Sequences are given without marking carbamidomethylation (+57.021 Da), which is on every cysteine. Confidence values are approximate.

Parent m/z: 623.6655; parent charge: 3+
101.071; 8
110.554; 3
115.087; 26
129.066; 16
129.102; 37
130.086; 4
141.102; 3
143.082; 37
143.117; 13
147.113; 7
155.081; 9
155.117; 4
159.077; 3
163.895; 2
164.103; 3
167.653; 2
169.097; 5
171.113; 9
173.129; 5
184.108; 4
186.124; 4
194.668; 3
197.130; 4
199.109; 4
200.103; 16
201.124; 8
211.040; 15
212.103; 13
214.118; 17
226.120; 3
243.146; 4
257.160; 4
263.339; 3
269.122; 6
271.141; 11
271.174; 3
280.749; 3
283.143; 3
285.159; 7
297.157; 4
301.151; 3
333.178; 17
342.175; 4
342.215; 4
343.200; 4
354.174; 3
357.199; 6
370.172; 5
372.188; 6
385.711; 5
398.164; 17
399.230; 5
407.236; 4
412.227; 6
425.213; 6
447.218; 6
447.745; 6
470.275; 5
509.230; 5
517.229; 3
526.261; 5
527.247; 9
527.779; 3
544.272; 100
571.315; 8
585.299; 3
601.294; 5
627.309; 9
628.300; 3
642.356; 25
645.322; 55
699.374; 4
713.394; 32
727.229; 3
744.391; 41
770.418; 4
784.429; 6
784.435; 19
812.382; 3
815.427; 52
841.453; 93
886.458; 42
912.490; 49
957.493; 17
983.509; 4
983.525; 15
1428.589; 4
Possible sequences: {"KAAAGTAAAAGAAAAVTPNGEK": "99%"}
Modified residues: none | Error: -0.3 ppm | Share of listed intensity explained: 84% | Bonds covered: 17 of 21 | Protein: Hypothetical membrane associated protein (H16_A2637, Q0K8F2) | Position in protein: 40-61 | Order taken from the database: K1-A3, T6-A7, G20-E21
Fragment assignments: AG-CO internal 101.07, AA-CO internal 115.09, AG internal 129.07, y1-H2O 129.10, y1-NH3 130.09, AA internal 143.08, AV-CO internal 143.12, y1 147.11, GT internal 159.08, AV internal 171.11, VT-CO internal 173.13, PN-CO internal 184.11, TP internal 199.11, AAG internal 200.10, VT internal 201.12, PN internal 212.10, AAA internal 214.12, PNG internal 269.12, AAAG internal 271.14, b3 271.17, AAGT internal 301.15, y3 333.18, b4 342.22, AAVT internal 343.20, b9++ 357.20, TPNG internal 370.17, PNGE internal 398.16, b5 399.23, b11-H2O++ 412.23, y4 447.22, b12-H2O++ 447.75, y5-H2O 526.26, y5-NH3 527.25, b14++ 527.78, y5 544.27, b7 571.32, y6-H2O 627.31, y6-NH3 628.30, b8 642.36, y6 645.32, b9 713.39, y7 744.39, b10 784.43, y8 815.43, b11 841.45, y9 886.46, b12 912.49, y10 957.49, b13 983.53

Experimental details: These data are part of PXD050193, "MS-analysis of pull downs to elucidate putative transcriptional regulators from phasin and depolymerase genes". The sample was taken from Cupriavidus necator H16. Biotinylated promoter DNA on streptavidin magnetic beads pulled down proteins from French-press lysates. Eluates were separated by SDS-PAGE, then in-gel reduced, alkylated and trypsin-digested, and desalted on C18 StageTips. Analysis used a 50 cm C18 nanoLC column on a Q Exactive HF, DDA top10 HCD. Conditions of this sample: strain: Re2058/pCB113 (derived from H16); material: promoter pull-down eluate from crude protein extract; medium: mineral salts medium with canola oil and urea; treatment: promoter DNA pull-down. Enzymatic digestion was performed using trypsin. Mass spectrometer used: Q Exactive HF. Fragment m/z values are singly charged equivalents where a charge could be assigned, and as recorded otherwise.